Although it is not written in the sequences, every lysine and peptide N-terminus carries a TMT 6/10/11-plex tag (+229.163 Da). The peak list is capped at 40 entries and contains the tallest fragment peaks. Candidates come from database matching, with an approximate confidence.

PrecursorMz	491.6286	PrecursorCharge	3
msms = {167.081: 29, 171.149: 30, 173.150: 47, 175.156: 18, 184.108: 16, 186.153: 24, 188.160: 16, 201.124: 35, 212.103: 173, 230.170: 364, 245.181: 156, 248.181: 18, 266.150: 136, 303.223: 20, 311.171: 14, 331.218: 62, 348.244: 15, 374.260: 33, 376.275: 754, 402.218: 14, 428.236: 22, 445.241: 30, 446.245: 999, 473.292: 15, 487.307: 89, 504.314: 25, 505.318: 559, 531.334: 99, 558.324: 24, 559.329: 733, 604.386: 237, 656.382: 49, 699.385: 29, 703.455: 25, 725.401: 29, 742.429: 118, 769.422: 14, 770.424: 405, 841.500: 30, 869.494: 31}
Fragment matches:
y1+: 376.275
y2+: 505.318
y3+: 604.386
y4+: 703.455
b1+: 331.218
b2+: 446.245
b3+: 559.329
b4+: 656.382
b5+: 770.424
b6+: 869.494
y2-H2O+: 487.307
b2-H2O+: 428.236
a1+: 303.223
a3+: 531.334
a5+: 742.429
a6+: 841.500
int(PN-CO): 184.108
int(PN): 212.103
int(PNV): 311.171
whole tag: 230.170
Peptide matches:
#1 TDLPNVVEK	0.99
Mods: only the fixed ones
Molecular formula: C60[13C]8H115N13[15N]2O20
Explained intensity: 87%
Backbone bonds with an ion: 8 of 8
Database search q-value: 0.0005
Observed mass: 1471.864 Da
Order taken from the database: none

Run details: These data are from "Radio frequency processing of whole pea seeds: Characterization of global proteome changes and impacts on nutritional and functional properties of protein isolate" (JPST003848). Sample: Lathyrus oleraceus subsp. oleraceus. Experimental condition: material: seed protein isolate. Proteolysis was carried out with trypsin. Instrument and fragmentation method: Q Exactive, HCD.